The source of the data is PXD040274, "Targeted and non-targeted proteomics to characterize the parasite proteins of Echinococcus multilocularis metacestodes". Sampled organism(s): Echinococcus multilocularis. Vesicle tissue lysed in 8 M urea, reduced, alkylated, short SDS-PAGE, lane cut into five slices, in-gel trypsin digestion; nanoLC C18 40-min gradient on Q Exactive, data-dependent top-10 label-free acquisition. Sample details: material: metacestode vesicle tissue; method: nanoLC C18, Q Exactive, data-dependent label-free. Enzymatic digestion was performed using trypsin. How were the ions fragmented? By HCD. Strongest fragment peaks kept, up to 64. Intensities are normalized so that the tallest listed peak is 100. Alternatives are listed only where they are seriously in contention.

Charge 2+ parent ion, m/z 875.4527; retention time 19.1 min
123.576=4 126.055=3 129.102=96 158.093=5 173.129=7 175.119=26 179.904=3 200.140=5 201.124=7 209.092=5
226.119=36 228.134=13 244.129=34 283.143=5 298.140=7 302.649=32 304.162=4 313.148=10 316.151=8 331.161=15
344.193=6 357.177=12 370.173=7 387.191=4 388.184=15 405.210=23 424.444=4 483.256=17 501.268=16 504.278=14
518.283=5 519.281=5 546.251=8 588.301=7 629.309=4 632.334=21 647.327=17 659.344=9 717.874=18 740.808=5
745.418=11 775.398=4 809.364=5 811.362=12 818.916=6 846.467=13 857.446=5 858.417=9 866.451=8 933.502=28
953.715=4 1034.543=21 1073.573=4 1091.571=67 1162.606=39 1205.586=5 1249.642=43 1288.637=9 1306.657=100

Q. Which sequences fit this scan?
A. ISDKGSAGTSTIQVTER, 99%

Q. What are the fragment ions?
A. 158.093 [y1-NH3]; 173.129 [a2]; 175.119 [y1]; 200.140 [int. QV-CO]; 201.124 [b2]; 228.134 [int. QV]; 244.129 [int. DK]; 298.140 [b3-H2O]; 304.162 [y2]; 316.151 [b3]; 331.161 [int. SDK]; 344.193 [int. KGSA]; 388.184 [y3-NH3]; 405.210 [y3]; 483.256 [b5-H2O]; 501.268 [b5]; 504.278 [y4]; 588.301 [b6]; 632.334 [y5]; 659.344 [b7]; 717.874 [y14++]; 745.418 [y6]; 775.398 [y15++]; 818.916 [y16++]; 846.467 [y7]; 866.451 [prec-H2O++]; 933.502 [y8]; 1034.543 [y9]; 1091.571 [y10]; 1162.606 [y11]; 1249.642 [y12]; 1306.657 [y13]